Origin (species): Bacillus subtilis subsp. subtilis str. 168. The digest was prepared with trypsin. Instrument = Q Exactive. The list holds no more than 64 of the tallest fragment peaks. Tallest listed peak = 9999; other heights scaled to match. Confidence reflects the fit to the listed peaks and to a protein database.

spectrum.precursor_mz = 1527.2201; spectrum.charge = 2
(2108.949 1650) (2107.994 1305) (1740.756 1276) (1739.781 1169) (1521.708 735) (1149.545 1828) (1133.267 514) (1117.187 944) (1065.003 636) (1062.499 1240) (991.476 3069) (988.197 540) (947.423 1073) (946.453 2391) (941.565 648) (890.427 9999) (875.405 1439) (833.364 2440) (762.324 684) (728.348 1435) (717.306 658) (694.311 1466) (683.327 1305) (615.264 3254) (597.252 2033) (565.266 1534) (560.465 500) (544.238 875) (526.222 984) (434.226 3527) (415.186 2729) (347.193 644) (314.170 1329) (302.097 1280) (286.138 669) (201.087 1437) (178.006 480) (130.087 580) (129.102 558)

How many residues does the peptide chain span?
Residues: 29.

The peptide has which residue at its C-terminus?
K, that is, lysine.

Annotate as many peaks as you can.
347.193 y3 +AEK, 434.226 y4 +S, 565.266 y5 +M, 694.311 y6 +E, 890.427 y8 +PV, 991.476 y9 +T, 1149.545 y11 +SA, 1739.781 y16, 2107.994 y20, 201.087 b2 +AE, 314.170 b3 +L, 615.264 b6 +EGD, 728.348 b7 +I, 875.405 b8 +F, 946.453 b9 +A, 129.102 y1-H2O, 130.087 y1-NH3, 597.252 b6-H2O, 286.138 int(GDI), 302.097 int(EGD), 415.186 int(LEGD)

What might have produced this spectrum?
AELEGDIFAPSAIAFDEQSATPVEMSAEK [very strong]